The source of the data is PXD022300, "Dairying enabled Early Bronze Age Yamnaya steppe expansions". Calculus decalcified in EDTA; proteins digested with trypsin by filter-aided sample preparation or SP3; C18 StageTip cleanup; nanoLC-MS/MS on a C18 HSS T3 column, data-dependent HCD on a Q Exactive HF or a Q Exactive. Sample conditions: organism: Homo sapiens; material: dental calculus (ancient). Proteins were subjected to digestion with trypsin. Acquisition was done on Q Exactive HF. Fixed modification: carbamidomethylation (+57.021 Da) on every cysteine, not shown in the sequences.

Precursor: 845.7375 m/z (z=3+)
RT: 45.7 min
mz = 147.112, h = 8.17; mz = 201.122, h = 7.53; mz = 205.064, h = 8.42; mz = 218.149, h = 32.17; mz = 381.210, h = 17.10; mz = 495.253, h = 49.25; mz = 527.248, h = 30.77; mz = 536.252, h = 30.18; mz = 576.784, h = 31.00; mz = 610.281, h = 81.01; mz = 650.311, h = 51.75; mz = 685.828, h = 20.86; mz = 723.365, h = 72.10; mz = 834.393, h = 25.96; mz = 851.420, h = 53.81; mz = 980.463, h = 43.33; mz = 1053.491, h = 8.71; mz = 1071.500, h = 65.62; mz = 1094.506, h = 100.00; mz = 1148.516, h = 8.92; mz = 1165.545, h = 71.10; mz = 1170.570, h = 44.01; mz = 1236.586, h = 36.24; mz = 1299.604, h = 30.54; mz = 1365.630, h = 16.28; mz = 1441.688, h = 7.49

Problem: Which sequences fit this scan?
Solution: GM[+15.9949]WGPRPTATVEAANEQLDNYAK
Estimated confidence: high, 98%

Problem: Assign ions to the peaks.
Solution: y9 (1094.506) | y5 (610.281) | y6 (723.365) | y10 (1165.545) | b10 (1071.500) | y7 (851.420) | b12^2 (650.311) | y4 (495.253) | b11 (1170.570) | y8 (980.463) | y11 (1236.586) | y2 (218.149) | b11-H2O^2 (576.784) | b10-H2O^2 (527.248) | b12 (1299.604) | b10^2 (536.252) | y7-NH3 (834.393) | b13^2 (685.828) | y3 (381.210) | y12 (1365.630) | y10-NH3 (1148.516) | b10-H2O (1053.491) | b2 (205.064) | y1 (147.112) | y2-NH3 (201.122) | b14 (1441.688)

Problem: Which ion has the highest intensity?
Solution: The peak at m/z 1094.506 comes from y9, that is, the last 9 residues (NEQLDNYAK), charge 1+.

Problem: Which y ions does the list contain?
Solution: y1, y2, y3, y4, y5, y6, y7, y8, y9, y10, y11 and y12.